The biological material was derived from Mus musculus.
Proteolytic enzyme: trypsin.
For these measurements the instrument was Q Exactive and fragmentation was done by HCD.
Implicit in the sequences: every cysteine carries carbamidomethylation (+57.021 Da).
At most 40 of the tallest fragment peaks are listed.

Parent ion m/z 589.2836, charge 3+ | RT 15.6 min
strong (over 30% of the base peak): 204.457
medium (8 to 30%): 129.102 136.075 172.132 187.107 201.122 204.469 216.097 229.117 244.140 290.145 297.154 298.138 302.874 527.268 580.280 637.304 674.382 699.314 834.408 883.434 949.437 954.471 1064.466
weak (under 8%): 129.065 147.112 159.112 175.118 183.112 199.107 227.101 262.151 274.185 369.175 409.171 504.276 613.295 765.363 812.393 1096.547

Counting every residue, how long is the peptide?
18 residues long.

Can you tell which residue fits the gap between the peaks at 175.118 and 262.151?
The two peaks differ by 87.033; this matches serine (S), residue mass 87.032.

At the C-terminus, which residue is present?
Arginine, written R.

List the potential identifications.
GASVEPEAAAALGDHQSR
Assignment confidence: firm, 99%

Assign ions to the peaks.
y4 (527.268), y6 (699.314), y8 (883.434), internal PEA (298.138), b3 (216.097), b4-H2O (297.154), y2-H2O (244.140), y11 (1096.547), internal PEAA (369.175), y1 (175.118), b2 (129.065), y2 (262.151), y12^2+ (613.295)

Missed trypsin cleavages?
The peptide contains none.

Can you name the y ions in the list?
y1, y2, y4, y6, y8, y11 and y12.

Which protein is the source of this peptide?
Nebulin-related-anchoring protein (Nrap, Q80XB4), residues 1691 to 1708.

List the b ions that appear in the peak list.
b2 and b3.